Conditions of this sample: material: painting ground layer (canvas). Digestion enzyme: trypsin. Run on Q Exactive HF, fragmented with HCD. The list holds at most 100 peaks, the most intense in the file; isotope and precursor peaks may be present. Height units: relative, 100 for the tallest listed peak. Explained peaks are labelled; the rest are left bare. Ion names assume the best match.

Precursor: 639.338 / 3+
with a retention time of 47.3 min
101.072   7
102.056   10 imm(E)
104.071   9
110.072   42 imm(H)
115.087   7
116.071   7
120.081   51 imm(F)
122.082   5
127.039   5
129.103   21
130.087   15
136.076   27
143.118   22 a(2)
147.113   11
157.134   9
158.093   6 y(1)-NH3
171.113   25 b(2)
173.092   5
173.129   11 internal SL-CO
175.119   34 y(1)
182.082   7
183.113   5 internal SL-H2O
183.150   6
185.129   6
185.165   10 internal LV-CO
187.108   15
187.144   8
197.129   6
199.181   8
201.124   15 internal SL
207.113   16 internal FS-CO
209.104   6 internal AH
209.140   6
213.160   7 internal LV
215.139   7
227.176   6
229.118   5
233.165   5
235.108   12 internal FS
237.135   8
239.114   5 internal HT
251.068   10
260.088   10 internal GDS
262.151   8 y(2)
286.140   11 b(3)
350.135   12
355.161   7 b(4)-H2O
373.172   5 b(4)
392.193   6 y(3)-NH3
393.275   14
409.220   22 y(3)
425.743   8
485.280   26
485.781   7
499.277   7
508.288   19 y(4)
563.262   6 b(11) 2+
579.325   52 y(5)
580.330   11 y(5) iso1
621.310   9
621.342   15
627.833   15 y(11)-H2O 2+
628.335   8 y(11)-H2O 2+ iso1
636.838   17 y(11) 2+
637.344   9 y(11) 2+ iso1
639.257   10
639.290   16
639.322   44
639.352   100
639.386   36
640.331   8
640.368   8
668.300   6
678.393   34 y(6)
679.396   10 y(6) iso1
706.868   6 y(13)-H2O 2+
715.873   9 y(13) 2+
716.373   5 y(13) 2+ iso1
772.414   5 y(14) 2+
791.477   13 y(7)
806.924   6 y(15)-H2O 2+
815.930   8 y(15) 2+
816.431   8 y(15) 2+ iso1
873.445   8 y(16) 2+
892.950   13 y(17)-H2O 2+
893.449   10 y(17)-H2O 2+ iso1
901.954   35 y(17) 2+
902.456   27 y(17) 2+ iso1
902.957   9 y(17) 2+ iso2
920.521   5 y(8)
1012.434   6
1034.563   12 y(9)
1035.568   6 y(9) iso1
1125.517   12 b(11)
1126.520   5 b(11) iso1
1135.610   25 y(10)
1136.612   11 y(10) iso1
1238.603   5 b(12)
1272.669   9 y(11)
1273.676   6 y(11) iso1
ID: IGDSLSAHTNELVAVFSR
Reliability: 99%
Runners-up: nothing close
Modifications: none; Formula: C83H134N24O28; Calculated monoisotopic mass: 1914.9799 Da; Matched intensity: 58%; Bond coverage: 16 of 17; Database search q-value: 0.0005